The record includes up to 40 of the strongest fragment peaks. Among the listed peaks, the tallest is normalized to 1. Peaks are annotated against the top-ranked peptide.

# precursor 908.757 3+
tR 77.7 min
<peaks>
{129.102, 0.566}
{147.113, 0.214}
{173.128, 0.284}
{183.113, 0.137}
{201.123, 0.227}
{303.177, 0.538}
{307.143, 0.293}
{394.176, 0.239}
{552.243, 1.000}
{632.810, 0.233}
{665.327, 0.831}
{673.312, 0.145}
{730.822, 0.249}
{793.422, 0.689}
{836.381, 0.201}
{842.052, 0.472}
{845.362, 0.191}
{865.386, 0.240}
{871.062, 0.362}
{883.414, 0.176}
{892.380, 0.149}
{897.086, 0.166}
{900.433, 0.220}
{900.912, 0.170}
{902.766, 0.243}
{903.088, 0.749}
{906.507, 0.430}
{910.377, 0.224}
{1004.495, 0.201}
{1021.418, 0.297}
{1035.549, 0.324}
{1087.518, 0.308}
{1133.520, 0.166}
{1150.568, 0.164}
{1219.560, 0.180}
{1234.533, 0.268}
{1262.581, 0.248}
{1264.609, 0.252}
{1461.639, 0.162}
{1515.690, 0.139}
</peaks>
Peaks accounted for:
129.102  y1-18
147.113  y1
173.128  a2
183.113  b2-18
201.123  b2
307.143  y2
394.176  y3
552.243  y5
632.810  y11^2
665.327  y6
673.312  b12^2
730.822  b13^2
793.422  y7
842.052  y22^3
845.362  b15^2
871.062  y23^3
883.414  y15^2
902.766  p-18^3
903.088  p-17^3
906.507  y8
1004.495  y17^2
1035.549  y9
1087.518  b10
1133.520  y19^2
1150.568  y10
1262.581  y22^2
1264.609  y11
Peptide call: LSSGNEENKKEEDNDEIKIGTSC[Carbamidomethyl]K [0.99]
Elemental formula: C109H182N32O47S
Calculated mass: 2723.2556 Da

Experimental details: The sample analysed here came from Homo sapiens. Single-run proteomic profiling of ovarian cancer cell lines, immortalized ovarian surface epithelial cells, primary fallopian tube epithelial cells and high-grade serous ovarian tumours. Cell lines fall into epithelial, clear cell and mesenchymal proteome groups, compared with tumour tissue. Digestion was done with trypsin. Precursor fragmentation: HCD.